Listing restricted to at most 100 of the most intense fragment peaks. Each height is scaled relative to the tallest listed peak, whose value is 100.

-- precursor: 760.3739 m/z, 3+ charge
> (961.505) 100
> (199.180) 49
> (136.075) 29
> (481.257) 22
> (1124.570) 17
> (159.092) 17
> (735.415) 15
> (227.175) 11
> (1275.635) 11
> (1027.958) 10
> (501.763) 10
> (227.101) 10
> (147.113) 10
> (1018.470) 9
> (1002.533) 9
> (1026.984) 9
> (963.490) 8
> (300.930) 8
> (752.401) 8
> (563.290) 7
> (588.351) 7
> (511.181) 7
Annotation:
ion	m/z
Imm-Y	136.075
Imm-W	159.092
a(2)	199.180
int PE	227.101
b(2)	227.175
y(8)^2+	481.257
y(5)	588.351
y(6)	735.415
y(8)	961.505
y(17)-NH3^2+	1018.470
y(17)^2+	1026.984
y(9)	1124.570
Suggested sequence: LIENNNGVDWYPEFVGEKR
Confidence in the match: fairly confident
Modified residues: none; Share of listed intensity explained: 77%; Species: Eubacterium maltosivorans; Precursor neutral mass: 2278.100 Da

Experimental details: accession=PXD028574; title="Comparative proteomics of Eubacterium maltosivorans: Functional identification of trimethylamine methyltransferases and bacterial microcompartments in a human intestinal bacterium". Organism of origin: Eubacterium maltosivorans. Sample conditions: material: cells; medium: basal medium with 2.5 g/L peptone and 2.5 g/L yeast extract; treatment: carnitine; dose: 20 mM; time: late exponential phase. Protein cleavage by trypsin. These are HCD spectra acquired on Orbitrap Exploris 480.